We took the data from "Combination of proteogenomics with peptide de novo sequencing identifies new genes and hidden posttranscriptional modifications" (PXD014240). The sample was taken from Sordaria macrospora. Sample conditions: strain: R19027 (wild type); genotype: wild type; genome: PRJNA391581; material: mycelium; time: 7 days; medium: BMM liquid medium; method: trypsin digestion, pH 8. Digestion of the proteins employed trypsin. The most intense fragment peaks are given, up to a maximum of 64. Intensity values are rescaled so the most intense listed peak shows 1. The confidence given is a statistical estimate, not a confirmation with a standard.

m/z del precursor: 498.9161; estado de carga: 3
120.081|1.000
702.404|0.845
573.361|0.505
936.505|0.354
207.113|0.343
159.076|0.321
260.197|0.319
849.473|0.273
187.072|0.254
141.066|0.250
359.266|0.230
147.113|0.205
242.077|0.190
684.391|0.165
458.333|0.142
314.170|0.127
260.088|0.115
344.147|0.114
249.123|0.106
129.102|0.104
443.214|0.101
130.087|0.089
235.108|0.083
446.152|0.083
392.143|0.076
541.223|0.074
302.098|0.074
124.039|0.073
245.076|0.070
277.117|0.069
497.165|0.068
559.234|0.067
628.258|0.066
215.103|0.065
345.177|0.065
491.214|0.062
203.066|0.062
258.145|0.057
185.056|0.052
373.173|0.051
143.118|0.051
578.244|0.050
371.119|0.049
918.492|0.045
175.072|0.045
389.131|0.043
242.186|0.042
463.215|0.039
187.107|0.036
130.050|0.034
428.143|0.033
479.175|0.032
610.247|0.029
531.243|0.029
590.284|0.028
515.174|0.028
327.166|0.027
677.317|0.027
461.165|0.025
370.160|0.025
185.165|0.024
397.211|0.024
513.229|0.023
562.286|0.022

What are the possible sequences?
GEDSGLSFEDVVLK (99%)

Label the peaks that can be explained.
147.11 y1 | 260.20 y2 | 359.27 y3 | 458.33 y4 | 573.36 y5 | 702.40 y6 | 849.47 y7 | 936.51 y8 | 187.07 b2 | 302.10 b3 | 389.13 b4 | 446.15 b5 | 559.23 b6 | 129.10 y1-H2O | 130.09 y1-NH3 | 242.19 y2-H2O | 684.39 y6-H2O | 918.49 y8-H2O | 371.12 b4-H2O | 428.14 b5-H2O | 541.22 b6-H2O | 628.26 b7-H2O | 159.08 a2 | 531.24 a6 | 175.07 int DS-CO | 185.06 int DS-H2O | 187.11 int DV-CO | 203.07 int DS | 207.11 int SF-CO | 215.10 int DV | 235.11 int SF | 242.08 int DSG-H2O | 245.08 int ED | 249.12 int FE-CO | 258.15 int SGL | 260.09 int DSG | 277.12 int FE | 314.17 int DVV | 344.15 int EDV | 345.18 int SGLS | 373.17 int DSGL | 392.14 int FED | 443.21 int EDVV | 479.18 int SFED | 491.21 int FEDV | 120.08 immonium F

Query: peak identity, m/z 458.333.
The peak at m/z 458.333 is the ion y4, which here means the last 4 residues (VVLK), charge 1+.

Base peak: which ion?
Peak at m/z 120.081, assigned immonium F: the immonium ion of phenylalanine.

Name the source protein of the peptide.
Threonine synthase (SMACR_08873, A0A8S8ZFR0), residues 28 to 41.

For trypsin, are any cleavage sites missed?
None were missed.